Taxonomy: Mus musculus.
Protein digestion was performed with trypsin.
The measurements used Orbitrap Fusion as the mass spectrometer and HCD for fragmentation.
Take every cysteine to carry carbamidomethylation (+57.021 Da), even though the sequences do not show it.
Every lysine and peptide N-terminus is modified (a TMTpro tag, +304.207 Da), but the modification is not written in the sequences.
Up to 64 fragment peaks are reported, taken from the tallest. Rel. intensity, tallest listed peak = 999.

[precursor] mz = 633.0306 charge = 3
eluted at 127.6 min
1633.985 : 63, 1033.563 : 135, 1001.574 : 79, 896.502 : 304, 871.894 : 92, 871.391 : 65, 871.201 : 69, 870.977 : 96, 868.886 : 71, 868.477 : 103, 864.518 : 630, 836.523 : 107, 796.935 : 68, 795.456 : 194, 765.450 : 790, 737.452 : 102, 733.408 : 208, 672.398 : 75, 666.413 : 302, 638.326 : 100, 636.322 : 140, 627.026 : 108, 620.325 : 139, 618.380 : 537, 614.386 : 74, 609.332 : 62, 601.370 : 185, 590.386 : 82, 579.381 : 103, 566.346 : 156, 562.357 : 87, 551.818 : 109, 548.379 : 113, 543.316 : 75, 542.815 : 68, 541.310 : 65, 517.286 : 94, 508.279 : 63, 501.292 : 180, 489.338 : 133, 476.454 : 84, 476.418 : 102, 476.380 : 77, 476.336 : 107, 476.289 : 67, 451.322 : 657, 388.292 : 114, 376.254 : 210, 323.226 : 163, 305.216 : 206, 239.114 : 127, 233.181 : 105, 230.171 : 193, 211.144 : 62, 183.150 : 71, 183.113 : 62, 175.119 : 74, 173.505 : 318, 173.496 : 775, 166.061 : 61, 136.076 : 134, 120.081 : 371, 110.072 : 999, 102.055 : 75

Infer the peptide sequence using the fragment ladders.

A neutral mass of 1896.070 Da follows from the precursor at m/z 633.0306 with charge 3+.

y series, read from the C-terminus, starting from water plus a proton (19.018):
y1 451.322: +432.304 = K(+304.21)
y2 579.381: +128.059 = Q
y3 666.413: +87.032 = S
y4 795.456: +129.043 = E
y5 896.502: +101.046 = T
y6 1033.563: +137.061 = H
Difference between MH+ and the last y ion: 863.51 = a gap (residues unknown)

For the b series, read from the N-terminus and start from a proton (1.007):
b1 376.254: +375.247 = A with the terminal +304.21
b2 489.338: +113.084 = L/I
b3 618.380: +129.042 = E
b4 765.450: +147.070 = F
b5 864.518: +99.068 = V
b6 1001.574: +137.056 = H

Record: peptide ALEFVHTESQK, matched; mass 1896.060 Da, calculated. Note that the steps do not separate L from I.

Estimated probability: 99%
Fragment ions:
  102.055 imm. E
  110.072 imm. H
  120.081 imm. F
  239.114 int HT
  305.216 intact tag
  376.254 b1
  451.322 y1
  489.338 b2
  501.292 b6^2+
  508.279 y6-H2O^2+
  517.286 y6^2+
  542.815 b7-H2O^2+
  543.316 b7-H2O^2+ isotope
  551.818 b7^2+
  562.357 y2-NH3
  579.381 y2
  590.386 a3
  618.380 b3
  627.026 precursor-H2O^3+
  666.413 y3
  737.452 a4
  765.450 b4
  795.456 y4
  836.523 a5
  864.518 b5
  896.502 y5
  1001.574 b6
  1033.563 y6